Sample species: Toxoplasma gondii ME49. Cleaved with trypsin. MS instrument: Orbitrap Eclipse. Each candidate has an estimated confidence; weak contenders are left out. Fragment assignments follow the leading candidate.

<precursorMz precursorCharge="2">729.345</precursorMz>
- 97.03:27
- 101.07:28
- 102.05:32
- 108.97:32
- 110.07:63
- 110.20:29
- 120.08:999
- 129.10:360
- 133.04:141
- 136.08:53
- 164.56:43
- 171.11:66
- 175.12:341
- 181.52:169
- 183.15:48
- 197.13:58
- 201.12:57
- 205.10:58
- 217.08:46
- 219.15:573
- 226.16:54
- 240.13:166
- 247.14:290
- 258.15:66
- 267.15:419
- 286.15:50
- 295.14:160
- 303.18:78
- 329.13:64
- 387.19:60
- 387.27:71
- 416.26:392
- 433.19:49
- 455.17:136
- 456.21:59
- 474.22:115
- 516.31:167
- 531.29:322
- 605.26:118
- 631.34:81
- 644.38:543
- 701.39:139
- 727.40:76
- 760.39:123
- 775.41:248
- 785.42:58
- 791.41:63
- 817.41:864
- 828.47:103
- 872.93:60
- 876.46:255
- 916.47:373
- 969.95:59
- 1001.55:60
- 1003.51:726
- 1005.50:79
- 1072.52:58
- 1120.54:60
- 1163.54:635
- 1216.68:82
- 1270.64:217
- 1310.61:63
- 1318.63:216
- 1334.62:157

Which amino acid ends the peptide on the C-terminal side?
Arginine, R.

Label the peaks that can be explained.
102.05 is imm. E | 120.08 is imm. F | 133.04 is imm. C(cam) | 175.12 is y1 | 267.15 is a2 | 295.14 is b2 | 387.27 is y3 | 455.17 is b3 | 516.31 is y4 | 631.34 is y5 | 760.39 is y6 | 817.41 is y7 | 916.47 is y8 | 1003.51 is y9 | 1163.54 is y10 | 1310.61 is y11

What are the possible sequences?
* FFC[Carbamidomethyl]SVGEDELVR	fairly confident